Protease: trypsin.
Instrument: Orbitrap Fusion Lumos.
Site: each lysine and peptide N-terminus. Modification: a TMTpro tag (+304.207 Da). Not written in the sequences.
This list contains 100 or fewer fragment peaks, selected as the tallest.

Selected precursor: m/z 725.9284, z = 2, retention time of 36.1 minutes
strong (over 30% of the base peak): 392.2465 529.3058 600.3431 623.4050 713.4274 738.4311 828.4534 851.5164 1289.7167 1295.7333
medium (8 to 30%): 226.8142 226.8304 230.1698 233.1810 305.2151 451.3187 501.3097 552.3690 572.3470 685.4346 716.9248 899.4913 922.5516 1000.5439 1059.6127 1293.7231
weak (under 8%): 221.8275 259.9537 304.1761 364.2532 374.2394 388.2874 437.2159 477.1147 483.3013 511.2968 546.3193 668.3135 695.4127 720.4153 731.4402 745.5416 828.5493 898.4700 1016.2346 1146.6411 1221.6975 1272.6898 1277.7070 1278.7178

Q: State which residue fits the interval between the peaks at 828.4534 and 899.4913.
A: A gap of 71.0379 fits alanine (A), residue mass 71.0371.

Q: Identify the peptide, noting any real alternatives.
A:
1) SHIEGATK (90%)

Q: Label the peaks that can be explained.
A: intact tag (305.2151), a1 (364.2532), b1 (392.2465), internal HIEG (437.2159), y1 (451.3187), a2 (501.3097), b2-H2O (511.2968), b2 (529.3058), y2 (552.3690), y3 (623.4050), precursor-H2O^2 (716.9248), b5 (828.4534), b6 (899.4913), y6 (922.5516), b7 (1000.5439), y7 (1059.6127)